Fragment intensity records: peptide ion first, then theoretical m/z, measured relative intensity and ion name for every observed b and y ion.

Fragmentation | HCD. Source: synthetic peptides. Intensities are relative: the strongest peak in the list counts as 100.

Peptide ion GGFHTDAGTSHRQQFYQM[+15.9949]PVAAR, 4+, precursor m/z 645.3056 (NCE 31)
175.119 = 5 "y1"
246.156 = 3 "y2"
257.161 = 13 "y5^2+"
317.193 = 13 "y3"
330.679 = 6 "y6^2+"
399.178 = 5 "b4"
416.262 = 6 "y4"
494.227 = 11 "b14^3+"
500.225 = 3 "b5"
513.314 = 100 "y5"
543.250 = 17 "b15^3+"
597.605 = 14 "b16^3+"
612.779 = 2 "b12^2+"
615.252 = 5 "b6"
640.291 = 39 "b17^3+"
660.350 = 19 "y6"
686.289 = 3 "b7"
689.303 = 16 "b18^3+"
727.348 = 3 "y19^3+"
740.837 = 12 "b14^2+"
778.355 = 4 "b21^3+"
788.408 = 8 "y7"
814.372 = 16 "b15^2+"
895.903 = 16 "b16^2+"
951.472 = 6 "y8"
959.933 = 13 "b17^2+"
1033.450 = 5 "b18^2+"

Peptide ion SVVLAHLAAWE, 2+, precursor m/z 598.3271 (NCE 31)
148.060 = 63 "y1"
187.108 = 57 "b2"
286.176 = 23 "b3"
304.182 = 1 "b6^2+"
334.140 = 37 "y2"
396.242 = 1 "b8^2+"
399.260 = 3 "b4"
405.177 = 4 "y3"
431.761 = 5 "b9^2+"
470.297 = 4 "b5"
476.214 = 1 "y4"
524.801 = 1 "b10^2+"
607.356 = 18 "b6"
720.440 = 23 "b7"
726.357 = 6 "y6"
791.477 = 42 "b8"
797.394 = 10 "y7"
862.515 = 100 "b9"
910.478 = 13 "y8"
1009.547 = 24 "y9"
1048.594 = 10 "b10"

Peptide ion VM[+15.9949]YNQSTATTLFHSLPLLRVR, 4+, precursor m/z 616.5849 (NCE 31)
175.119 = 22 "y1"
247.111 = 98 "b2"
274.187 = 3 "y2"
364.233 = 14 "y9^3+"
377.258 = 5 "y6^2+"
410.174 = 10 "b3"
413.256 = 16 "y10^3+"
433.800 = 4 "y7^2+"
450.950 = 4 "y11^3+"
477.316 = 33 "y8^2+"
484.633 = 10 "y12^3+"
518.316 = 18 "y13^3+"
524.217 = 8 "b4"
541.995 = 13 "y14^3+"
545.846 = 71 "y9^2+"
575.677 = 10 "y15^3+"
604.688 = 31 "y16^3+"
619.380 = 98 "y10^2+"
647.374 = 10 "y17^3+"
652.276 = 10 "b5"
675.922 = 47 "y11^2+"
685.388 = 4 "y18^3+"
726.446 = 67 "y12^2+"
739.743 = 10 "y19^3+"
753.509 = 5 "y6"
776.970 = 90 "y13^2+"
812.488 = 95 "y14^2+"
863.012 = 76 "y15^2+"
906.528 = 100 "y16^2+"
970.557 = 43 "y17^2+"
1027.579 = 9 "y18^2+"

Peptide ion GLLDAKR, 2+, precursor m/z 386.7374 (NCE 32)
171.113 = 24 "b2"
175.119 = 29 "y1"
245.143 = 5 "y4^2+"
284.197 = 1 "b3"
301.685 = 27 "y5^2+"
303.214 = 5 "y2"
358.227 = 5 "y6^2+"
374.251 = 62 "y3"
399.224 = 1 "b4"
489.278 = 98 "y4"
602.362 = 100 "y5"
715.446 = 1 "y6"